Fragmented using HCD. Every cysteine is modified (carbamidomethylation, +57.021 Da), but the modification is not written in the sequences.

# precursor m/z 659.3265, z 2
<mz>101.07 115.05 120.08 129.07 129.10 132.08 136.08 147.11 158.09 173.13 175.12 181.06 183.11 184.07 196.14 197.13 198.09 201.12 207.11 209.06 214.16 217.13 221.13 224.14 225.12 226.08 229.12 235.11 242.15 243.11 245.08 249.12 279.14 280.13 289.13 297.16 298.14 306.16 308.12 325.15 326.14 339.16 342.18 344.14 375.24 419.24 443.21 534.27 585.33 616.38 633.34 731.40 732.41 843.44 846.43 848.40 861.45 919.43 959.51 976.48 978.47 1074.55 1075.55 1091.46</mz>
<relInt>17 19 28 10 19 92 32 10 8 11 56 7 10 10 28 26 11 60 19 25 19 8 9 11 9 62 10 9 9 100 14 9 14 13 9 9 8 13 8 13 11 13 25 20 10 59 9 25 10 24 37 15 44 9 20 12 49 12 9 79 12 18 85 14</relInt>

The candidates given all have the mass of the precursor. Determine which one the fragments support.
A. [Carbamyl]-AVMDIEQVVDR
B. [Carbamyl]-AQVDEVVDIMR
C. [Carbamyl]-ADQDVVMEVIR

Pick B, [Carbamyl]-AQVDEVVDIMR. The counts of b and y ions that match are 2 for A, 12 for B and 2 for C.

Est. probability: 0.99
Marked peaks:
243.11,b2
1075.55,y9
976.48,y8
226.08,b2-17
201.12,internal EV-28
419.24,y3
175.12,y1
861.45,y7
732.41,y6
633.34,y5
342.18,b3
534.27,y4
344.14,internal VDE
115.05,b1
101.07,Imm-Q
245.08,internal DE
325.15,b3-17
306.16,y2
229.12,internal EV
443.21,internal VDEV
843.44,y7-18
289.13,y2-17
158.09,y1-17